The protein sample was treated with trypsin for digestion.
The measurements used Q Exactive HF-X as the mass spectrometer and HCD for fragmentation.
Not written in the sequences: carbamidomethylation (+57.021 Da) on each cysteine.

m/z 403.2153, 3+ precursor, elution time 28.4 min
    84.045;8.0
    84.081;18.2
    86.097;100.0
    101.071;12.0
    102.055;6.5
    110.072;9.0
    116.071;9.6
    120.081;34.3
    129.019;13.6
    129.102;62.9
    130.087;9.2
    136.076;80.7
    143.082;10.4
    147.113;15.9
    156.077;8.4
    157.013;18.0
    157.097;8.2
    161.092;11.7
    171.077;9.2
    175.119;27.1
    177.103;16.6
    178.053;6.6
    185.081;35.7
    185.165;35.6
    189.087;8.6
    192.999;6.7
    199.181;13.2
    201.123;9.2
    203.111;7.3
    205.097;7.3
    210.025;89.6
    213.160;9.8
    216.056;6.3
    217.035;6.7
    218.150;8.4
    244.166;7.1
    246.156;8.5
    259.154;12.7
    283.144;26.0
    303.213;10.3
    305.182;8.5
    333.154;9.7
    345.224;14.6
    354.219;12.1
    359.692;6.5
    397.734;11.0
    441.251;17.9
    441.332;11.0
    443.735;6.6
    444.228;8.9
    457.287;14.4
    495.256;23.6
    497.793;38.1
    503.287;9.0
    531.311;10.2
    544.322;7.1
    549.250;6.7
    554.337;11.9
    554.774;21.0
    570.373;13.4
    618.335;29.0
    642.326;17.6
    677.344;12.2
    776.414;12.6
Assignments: 147.113 y1 +K, 305.182 y3 +GT, 549.250 y5 +ED, 677.344 y6 +K, 776.414 y7 +V, 157.097 b2 +VG, 130.087 y1-NH3, 116.071 y2-NH3++, 443.735 y8-H2O++, 444.228 y8-NH3++, 129.102 a2, 84.045 imm(E-H2O), 84.081 imm(K-NH3), 101.071 imm(Q), 102.055 imm(E), 120.081 imm(F)
Sequences that fit:
  VGFQVKEDGTK, 99%
Chemical formula: C53H86N14O18
Backbone bonds with an ion: 6 of 10